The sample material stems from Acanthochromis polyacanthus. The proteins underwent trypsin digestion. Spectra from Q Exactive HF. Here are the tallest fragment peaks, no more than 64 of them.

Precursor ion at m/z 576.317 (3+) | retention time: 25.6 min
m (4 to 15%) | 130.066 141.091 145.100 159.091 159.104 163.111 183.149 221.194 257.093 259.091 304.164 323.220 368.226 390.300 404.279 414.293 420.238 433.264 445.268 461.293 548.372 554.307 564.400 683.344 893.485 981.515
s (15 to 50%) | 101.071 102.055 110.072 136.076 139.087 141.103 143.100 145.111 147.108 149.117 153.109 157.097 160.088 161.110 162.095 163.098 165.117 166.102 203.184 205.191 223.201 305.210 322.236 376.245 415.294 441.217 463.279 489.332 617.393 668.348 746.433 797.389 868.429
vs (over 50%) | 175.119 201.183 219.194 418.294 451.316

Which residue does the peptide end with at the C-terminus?
Arginine, symbol R.

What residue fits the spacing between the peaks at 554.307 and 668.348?
Between the peaks lies a gap of 114.041, matching asparagine (N), for which the residue mass is 114.043.

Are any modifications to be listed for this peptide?
Yes, it is modified: an iTRAQ 8-plex tag on the N-terminus.

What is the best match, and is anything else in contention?
* (itraq8)-LAQEIAENIHER [firm, 99%]

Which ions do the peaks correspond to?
{"imm. Q": 101.071, "imm. E": 102.055, "imm. H": 110.072, "y1+": 175.119, "y2+": 304.164, "a1+": 390.300, "b1+": 418.294, "y3+": 441.217, "b2+": 489.332, "y4+": 554.307, "b3+": 617.393, "y5+": 668.348, "b4+": 746.433, "y6+": 797.389, "y7+": 868.429, "y8+": 981.515}

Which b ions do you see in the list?
b1, b2, b3 and b4.

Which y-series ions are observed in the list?
y1, y2, y3, y4, y5, y6, y7 and y8.